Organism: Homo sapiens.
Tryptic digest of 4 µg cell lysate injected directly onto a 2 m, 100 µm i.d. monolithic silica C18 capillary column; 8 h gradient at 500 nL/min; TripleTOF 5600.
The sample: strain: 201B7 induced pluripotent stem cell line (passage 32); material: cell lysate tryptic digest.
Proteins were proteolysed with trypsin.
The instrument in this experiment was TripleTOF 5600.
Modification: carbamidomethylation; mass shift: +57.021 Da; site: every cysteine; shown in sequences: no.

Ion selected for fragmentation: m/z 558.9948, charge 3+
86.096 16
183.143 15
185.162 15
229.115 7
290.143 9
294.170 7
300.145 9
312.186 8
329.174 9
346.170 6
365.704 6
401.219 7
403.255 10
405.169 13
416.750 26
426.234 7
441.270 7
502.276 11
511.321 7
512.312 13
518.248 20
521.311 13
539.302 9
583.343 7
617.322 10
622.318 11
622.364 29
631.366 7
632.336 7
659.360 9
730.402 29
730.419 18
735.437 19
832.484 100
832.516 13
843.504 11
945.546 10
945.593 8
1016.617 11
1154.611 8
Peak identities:
y4+	521.311
y5+ +T	622.364
y6+ +L	735.437
y7+ +P	832.484
y7++	416.750
y8+ +L	945.593
y9+ +A	1016.617
b4+	441.270
b5+ +A	512.312
b7+ +FA	730.419
b8+ +L	843.504
a2+	185.162
int(PLTN)	426.234
imm L/I	86.096
Ranked matches:
  LVLDAFALPLTNLFK, confident, 99%
Calculated monoisotopic mass: 1673.9756 Da
Precursor error: -7.8 ppm
Backbone bonds with an ion: 8 of 14
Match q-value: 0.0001
From protein: Exportin-2 (CSE1L, P55060)
Residues the ladder does not order: L1-D4, N12-K15